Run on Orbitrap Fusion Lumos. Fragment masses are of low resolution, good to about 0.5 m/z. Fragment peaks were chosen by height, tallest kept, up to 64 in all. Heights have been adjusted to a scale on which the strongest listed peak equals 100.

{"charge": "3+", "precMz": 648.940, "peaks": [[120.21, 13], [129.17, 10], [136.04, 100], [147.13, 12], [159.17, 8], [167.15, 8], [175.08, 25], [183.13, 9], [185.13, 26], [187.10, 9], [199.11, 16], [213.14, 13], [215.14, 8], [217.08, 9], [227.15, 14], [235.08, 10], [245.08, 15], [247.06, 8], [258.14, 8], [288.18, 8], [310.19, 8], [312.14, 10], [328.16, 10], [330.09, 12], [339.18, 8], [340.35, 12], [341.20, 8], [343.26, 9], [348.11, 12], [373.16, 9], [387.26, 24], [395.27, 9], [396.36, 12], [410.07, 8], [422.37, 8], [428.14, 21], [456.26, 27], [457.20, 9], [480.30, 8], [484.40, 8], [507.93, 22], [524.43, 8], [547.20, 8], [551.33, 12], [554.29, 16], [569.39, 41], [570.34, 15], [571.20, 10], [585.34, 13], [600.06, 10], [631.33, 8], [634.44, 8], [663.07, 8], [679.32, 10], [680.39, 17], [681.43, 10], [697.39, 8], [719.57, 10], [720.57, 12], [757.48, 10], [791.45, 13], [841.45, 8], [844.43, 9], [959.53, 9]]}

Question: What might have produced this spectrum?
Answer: IVDEQGDMDFQIS(+79.97)PDR, high

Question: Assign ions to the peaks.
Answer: {"120.21": "imm F", "175.08": "y1", "185.13": "a2", "213.14": "b2", "310.19": "b3-18", "328.16": "b3", "387.26": "y3", "456.26": "y4-98", "480.30": "y8-98^2", "554.29": "y4", "569.39": "y5-98", "570.34": "y5-98 M+1", "585.34": "b5", "697.39": "y6-98", "757.48": "b7", "844.43": "y7-98", "959.53": "y8-98"}

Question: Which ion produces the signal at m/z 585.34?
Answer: m/z 585.34: b5, the first 5 residues (IVDEQ), charge 1+.

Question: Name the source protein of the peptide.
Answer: Ankyrin-2 (Ank2, Q8C8R3), residues 2078 to 2093.

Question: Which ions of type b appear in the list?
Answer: b2, b3, b5 and b7.

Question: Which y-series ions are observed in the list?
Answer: y1, y3 and y4.